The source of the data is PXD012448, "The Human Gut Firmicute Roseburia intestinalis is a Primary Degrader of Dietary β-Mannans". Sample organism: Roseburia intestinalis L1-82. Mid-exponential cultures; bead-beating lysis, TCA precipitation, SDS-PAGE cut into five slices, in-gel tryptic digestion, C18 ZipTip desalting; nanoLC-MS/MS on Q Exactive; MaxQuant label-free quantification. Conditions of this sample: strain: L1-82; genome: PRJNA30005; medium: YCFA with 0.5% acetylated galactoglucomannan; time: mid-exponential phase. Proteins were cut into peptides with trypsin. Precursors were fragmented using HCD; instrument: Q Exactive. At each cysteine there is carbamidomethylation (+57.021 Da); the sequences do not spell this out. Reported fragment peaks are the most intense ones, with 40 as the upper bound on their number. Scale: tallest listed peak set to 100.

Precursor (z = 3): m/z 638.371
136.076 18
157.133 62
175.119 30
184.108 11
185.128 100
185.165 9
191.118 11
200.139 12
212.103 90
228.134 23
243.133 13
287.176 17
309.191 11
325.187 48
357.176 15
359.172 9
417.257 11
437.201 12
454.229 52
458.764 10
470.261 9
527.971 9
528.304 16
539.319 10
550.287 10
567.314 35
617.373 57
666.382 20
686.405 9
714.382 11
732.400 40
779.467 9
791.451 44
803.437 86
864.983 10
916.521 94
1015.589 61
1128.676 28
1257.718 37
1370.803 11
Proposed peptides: {"IAFPNLELVLADSLNKR": 0.99}
Mods: none
Share of listed intensity explained: 91%
Protein's organism: Roseburia intestinalis
Order not fixed by the main ion series: I1-A2, P4-N5, S13-L14, N15-K16
Peaks accounted for: a2+ 157.133, y1+ 175.119, PN-CO internal 184.108, b2+ 185.128, NL-CO internal 200.139, PN internal 212.103, NL internal 228.134, LE internal 243.133, y5++ 309.191, PNL internal 325.187, NLE internal 357.176, FPN internal 359.172, y3+ 417.257, PNLE internal 454.229, y8++ 458.764, NLEL internal 470.261, y14+++ 527.971, y14+++ isotope 528.304, PNLEL internal 567.314, y5+ 617.373, PNLELV internal 666.382, y6-H2O+ 714.382, y6+ 732.400, y14++ 791.451, y7+ 803.437, y15++ 864.983, y8+ 916.521, y9+ 1015.589, y10+ 1128.676, y11+ 1257.718, y12+ 1370.803